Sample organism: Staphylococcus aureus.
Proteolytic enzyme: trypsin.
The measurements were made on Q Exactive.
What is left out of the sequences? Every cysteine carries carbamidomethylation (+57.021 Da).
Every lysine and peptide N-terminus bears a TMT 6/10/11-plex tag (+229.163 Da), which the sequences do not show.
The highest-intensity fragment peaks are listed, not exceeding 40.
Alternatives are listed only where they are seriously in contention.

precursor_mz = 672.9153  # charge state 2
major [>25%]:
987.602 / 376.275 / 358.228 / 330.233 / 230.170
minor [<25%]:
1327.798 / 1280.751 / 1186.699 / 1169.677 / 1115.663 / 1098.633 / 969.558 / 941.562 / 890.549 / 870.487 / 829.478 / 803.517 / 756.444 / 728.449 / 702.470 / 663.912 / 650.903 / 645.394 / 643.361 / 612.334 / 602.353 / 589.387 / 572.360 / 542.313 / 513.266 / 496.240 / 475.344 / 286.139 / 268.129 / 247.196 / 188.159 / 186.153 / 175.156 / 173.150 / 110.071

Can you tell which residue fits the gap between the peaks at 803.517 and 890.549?
The gap is 87.032, which matches serine (S), residue mass 87.032.

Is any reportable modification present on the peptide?
The answer is no.

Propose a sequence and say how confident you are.
QPSTLNVK, probability 99%

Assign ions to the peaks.
376.275 y1 | 475.344 y2 | 589.387 y3 | 702.470 y4 | 803.517 y5 | 890.549 y6 | 987.602 y7 | 358.228 b1 | 542.313 b3 | 643.361 b4 | 756.444 b5 | 870.487 b6 | 969.558 b7 | 572.360 y3-NH3 | 330.233 a1 | 728.449 a5 | 941.562 a7 | 663.912 parent-H2O²⁺ | 268.129 internal PST-H2O | 286.139 internal PST | 513.266 internal PSTLN | 612.334 internal PSTLNV | 230.170 cleaved tag